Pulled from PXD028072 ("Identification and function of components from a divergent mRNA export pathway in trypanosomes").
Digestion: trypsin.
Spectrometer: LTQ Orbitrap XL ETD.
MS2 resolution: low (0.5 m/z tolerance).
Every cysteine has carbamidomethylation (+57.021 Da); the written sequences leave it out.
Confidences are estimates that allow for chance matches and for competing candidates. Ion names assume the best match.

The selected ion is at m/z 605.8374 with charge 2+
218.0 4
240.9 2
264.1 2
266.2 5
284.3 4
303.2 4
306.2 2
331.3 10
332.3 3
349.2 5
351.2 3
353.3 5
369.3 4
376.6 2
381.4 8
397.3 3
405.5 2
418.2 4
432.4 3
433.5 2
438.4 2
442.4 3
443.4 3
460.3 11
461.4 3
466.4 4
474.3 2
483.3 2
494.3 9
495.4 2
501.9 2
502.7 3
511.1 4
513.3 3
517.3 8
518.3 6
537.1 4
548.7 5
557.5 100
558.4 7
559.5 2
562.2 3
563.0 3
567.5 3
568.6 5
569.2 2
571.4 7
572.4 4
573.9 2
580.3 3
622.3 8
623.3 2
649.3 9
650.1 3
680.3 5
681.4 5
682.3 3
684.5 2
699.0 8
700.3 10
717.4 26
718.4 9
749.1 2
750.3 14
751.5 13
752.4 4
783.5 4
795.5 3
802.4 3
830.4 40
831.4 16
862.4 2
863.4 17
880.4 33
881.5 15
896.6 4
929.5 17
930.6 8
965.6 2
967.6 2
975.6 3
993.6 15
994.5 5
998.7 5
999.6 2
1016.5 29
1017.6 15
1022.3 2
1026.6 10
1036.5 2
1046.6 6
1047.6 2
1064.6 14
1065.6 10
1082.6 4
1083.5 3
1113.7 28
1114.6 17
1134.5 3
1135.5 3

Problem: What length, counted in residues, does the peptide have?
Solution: 11 amino acid residues.

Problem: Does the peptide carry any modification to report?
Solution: The answer is no.

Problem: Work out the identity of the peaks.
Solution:
331.3	y3 +LAK
460.3	y4 +E
717.4	y6 +QE
830.4	y7 +L
929.5	y8 +V
1016.5	y9 +S
1113.7	y10 +P
557.5	y10^2
381.4	b4
494.3	b5 +L
622.3	b6 +Q
880.4	b8 +EE
993.6	b9 +L
1064.6	b10 +A
571.4	y5-H2O
700.3	y6-NH3
264.1	b3-H2O
862.4	b8-H2O
863.4	b8-NH3
975.6	b9-H2O
1046.6	b10-H2O
353.3	a4
965.6	a9
461.4	y4+i
495.4	b5+i
623.3	b6+i
718.4	y6+i
831.4	y7+i
881.5	b8+i
930.6	y8+i
994.5	b9+i
1017.6	y9+i
1065.6	b10+i
1114.6	y10+i

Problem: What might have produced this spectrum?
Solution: PPSVLQEELAK - 0.99